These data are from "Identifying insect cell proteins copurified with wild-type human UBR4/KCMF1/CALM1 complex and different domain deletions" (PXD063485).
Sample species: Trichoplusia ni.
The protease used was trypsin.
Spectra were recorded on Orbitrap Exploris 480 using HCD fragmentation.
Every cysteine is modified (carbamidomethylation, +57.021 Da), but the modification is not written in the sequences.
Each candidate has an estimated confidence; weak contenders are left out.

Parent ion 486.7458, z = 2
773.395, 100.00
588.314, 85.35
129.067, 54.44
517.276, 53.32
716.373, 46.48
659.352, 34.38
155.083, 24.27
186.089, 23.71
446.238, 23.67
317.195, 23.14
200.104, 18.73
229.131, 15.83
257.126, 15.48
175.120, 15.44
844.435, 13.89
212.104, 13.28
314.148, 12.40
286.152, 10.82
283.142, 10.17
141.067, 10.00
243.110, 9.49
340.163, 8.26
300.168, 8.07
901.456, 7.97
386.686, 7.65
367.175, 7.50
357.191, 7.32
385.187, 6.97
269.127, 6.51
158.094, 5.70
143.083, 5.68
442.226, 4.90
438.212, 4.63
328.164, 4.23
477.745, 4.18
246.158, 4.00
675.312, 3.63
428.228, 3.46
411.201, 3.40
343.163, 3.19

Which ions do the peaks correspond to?
  175.120 y1
  246.158 y2
  317.195 y3
  446.238 y4
  517.276 y5
  588.314 y6
  659.352 y7
  716.373 y8
  773.395 y9
  844.435 y10
  901.456 y11
  129.067 b2
  200.104 b3
  257.126 b4
  314.148 b5
  385.187 b6
  158.094 y1-NH3
  229.131 y2-NH3
  300.168 y3-NH3
  428.228 y4-H2O
  442.226 y11-H2O++
  367.175 b6-H2O
  438.212 b7-H2O
  286.152 a5
  357.191 a6
  477.745 precursor-H2O++
  143.083 int AA
  186.089 int GAG
  243.110 int GAGG
  343.163 int AAAE

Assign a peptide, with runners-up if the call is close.
AGAGGAAAEAAR, probability 0.99

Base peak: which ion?
The ion y9 accounts for m/z 773.395: the last 9 residues (GGAAAEAAR), charge 1+.